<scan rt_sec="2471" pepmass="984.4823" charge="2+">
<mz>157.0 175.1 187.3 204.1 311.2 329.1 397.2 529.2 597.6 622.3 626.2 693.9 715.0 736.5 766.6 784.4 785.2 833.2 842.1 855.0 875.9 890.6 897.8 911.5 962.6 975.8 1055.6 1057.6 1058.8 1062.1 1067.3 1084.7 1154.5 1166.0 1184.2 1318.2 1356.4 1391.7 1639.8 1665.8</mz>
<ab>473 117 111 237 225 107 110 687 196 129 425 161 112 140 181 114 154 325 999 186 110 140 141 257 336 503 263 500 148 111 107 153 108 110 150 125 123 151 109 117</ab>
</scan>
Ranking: {"VWPNVEADGSEPTRTPGR": "good, 90%"}
Mods: none | Monoisotopic mass: 1966.9497 Da | Backbone bonds with an ion: 8 of 17 | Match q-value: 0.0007 | Source protein: Phosphatidylinositol 3-kinase catalytic subunit type 3 (Pik3c3, Q6PF93) | Organism: Mus musculus
What each peak is: y(1)+ 175.1, y(3)+ 329.1, y(7)+ 784.4, y(10)+ 1057.6, y(10)++ 529.2, y(12)++ 622.3, y(14)++ 736.5, y(16)++ 842.1, b(8)+ 911.5, b(10)+ 1055.6, b(15)+ 1639.8, b(17)++ 897.8, y(1)-H2O+ 157.0, y(3)-H2O+ 311.2, y(7)-H2O+ 766.6, y(11)-H2O+ 1154.5, y(16)-NH3+ 1665.8, y(16)-H2O++ 833.2, prec-H2O++ 975.8, y(10)+ isotope 1058.8

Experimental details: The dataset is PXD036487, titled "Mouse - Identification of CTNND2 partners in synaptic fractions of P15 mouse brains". The sample was sourced from Mus musculus. Conditions of this sample: strain: Swiss; material: brain synaptic membrane fraction; time: postnatal day 15. The proteins had been digested by trypsin. MS2 spectra: HCD, acquired on Orbitrap Fusion. Fragment masses are of low resolution, good to about 0.5 m/z.